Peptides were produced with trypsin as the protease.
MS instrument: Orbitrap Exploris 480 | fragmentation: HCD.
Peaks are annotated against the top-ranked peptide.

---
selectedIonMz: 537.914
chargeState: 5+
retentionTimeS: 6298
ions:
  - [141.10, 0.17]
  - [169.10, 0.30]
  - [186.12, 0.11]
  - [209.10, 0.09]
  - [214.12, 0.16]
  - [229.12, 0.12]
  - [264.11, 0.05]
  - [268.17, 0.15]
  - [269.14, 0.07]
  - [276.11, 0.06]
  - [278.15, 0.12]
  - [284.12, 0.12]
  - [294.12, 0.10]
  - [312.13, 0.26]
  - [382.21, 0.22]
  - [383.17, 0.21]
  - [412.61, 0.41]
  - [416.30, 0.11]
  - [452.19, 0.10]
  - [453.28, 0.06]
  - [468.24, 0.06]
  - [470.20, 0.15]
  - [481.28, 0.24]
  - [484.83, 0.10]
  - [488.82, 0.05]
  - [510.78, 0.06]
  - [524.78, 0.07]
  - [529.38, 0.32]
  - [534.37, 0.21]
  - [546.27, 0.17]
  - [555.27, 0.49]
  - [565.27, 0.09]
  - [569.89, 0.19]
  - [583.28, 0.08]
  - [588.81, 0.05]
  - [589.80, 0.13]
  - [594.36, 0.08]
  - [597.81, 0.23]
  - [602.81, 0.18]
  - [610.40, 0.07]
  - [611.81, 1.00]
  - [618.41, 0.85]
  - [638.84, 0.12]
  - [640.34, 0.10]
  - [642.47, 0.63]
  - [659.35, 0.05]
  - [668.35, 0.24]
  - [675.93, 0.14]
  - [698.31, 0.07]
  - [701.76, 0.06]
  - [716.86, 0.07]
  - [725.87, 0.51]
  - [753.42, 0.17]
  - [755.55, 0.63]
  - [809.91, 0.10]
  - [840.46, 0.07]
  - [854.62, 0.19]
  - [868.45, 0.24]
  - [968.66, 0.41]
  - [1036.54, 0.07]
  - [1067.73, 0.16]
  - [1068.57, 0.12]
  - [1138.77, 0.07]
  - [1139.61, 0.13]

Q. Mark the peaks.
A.
141.10,int. PA-CO
169.10,int. PA
186.12,int. VN-CO
209.10,int. HA
214.12,int. VN
229.12,int. LN[+0.9840]
268.17,int. PAV
284.12,int. DPA
294.12,b(3)-H2O
312.13,b(3)
382.21,int. PAVN
383.17,b(4)
412.61,y(11) 3+
416.30,y(3)
452.19,b(5)-H2O
470.20,b(5)
481.28,int. PAVNV
484.83,y(8) 2+
529.38,y(4)
534.37,y(9) 2+
546.27,b(11)-H2O 2+
555.27,b(11) 2+
565.27,b(6)-H2O
569.89,y(10) 2+
583.28,b(6)
594.36,int. PAVNVL
602.81,b(12)-H2O 2+
611.81,b(12) 2+
618.41,y(11) 2+
642.47,y(5)
659.35,b(13)-H2O 2+
668.35,b(13) 2+
675.93,y(12) 2+
698.31,b(7)
701.76,y(19) 3+
716.86,b(14)-H2O 2+
725.87,b(14) 2+
755.55,y(6)
809.91,b(16) 2+
854.62,y(7)
968.66,y(8)
1067.73,y(9)
1138.77,y(10)

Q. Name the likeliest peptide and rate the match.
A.
- SSHASLN[+0.9840]GRPTLLDPAVNVLILRLK (confident)

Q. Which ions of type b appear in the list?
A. b3, b4, b5, b6, b7, b11, b12, b13, b14 and b16.

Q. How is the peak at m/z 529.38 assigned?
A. Peak at m/z 529.38, assigned y(4): the last 4 residues (LRLK), charge 1+.

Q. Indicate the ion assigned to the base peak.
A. m/z 611.81 is assigned as b(12) 2+, that is, the first 12 residues (SSHASLNGRPTL), charge 2+.